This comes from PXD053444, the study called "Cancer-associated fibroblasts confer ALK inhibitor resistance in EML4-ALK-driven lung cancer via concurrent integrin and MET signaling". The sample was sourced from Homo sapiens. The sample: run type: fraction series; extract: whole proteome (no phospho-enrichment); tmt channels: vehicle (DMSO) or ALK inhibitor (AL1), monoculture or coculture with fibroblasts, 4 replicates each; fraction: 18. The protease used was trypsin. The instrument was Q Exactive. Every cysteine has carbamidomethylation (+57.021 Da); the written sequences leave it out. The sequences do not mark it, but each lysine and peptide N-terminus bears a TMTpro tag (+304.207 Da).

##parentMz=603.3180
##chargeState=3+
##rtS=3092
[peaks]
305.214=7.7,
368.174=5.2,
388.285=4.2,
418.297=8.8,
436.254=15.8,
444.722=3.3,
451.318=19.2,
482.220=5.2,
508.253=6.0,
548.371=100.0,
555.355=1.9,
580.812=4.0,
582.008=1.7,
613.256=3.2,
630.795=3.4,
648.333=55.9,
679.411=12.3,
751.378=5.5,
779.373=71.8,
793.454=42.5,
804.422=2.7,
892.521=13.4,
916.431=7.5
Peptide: MPDMHVNMPK
Confidence: probable
Other possibilities: none
Chemical formula: C66[13C]14H132N16[15N]4O20S3
Precursor error: -6.5 ppm
Explained intensity: 94%
Protein: Neuroblast differentiation-associated protein AHNAK (AHNAK, Q09666)
Protein positions: 3283-3292
Order not fixed by the main ion series: P2-D3
Labelled peaks: 305.21 cleaved tag | 368.17 int(MHV) | 436.25 b1 | 451.32 y1 | 482.22 int(MHVN) | 508.25 b6²⁺ | 548.37 y2 | 580.81 y7²⁺ | 630.80 b8²⁺ | 648.33 b3 | 679.41 y3 | 751.38 a4 | 779.37 b4 | 793.45 y4 | 892.52 y5 | 916.43 b5